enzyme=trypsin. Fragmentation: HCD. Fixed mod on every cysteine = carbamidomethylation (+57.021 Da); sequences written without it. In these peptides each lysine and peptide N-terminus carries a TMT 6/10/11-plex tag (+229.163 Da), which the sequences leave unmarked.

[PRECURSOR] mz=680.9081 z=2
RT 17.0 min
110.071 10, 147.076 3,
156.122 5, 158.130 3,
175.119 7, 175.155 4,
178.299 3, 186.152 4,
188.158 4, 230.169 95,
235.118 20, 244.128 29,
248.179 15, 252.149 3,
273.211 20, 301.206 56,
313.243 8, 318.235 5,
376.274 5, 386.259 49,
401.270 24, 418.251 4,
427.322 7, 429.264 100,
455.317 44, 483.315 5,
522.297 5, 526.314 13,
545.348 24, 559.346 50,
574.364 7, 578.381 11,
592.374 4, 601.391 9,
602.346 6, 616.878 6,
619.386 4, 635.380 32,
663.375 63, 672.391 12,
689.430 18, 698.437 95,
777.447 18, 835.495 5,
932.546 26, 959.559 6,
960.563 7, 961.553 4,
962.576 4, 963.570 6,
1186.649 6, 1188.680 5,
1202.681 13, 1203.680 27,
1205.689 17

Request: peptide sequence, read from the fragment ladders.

From precursor m/z 680.9081 and charge 2+, the neutral mass comes to 1359.802 Da.

The y ladder begins at 19.018 (water plus a proton) and is read from the C-terminus:
y1 147.076: +128.058 = Q
y2 244.128: +97.052 = P
y3 601.391: +357.263 = K(+229.16)
y4 698.437: +97.046 = P
y5 835.495: +137.058 = H
y6 932.546: +97.051 = P
Beyond the last y ion, up to the whole peptide (MH+): 428.26 = a gap that could be A + Q, after taking off the terminal +229.16

b series, read from the N-terminus, starting from a proton (1.007):
b1 301.206: +300.199 = A with the terminal +229.16
b2 429.264: +128.058 = Q
b3 526.314: +97.050 = P
b4 663.375: +137.061 = H

The peptide AQPHPKPQ is the match, with a theoretical mass of 1359.803 Da.

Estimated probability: 99%
Explained peaks:
- 110.071: imm. H
- 147.076: y1
- 230.169: tag ion
- 235.118: int. PH
- 244.128: y2
- 273.211: a1
- 301.206: b1
- 401.270: a2
- 418.251: y5++
- 427.322: int. PK-CO
- 429.264: b2
- 455.317: int. PK
- 522.297: y7-NH3++
- 526.314: b3
- 559.346: b6++
- 592.374: int. HPK
- 601.391: y3
- 635.380: a4
- 663.375: b4
- 672.391: p-NH3++
- 689.430: int. PHPK
- 698.437: y4
- 835.495: y5
- 932.546: y6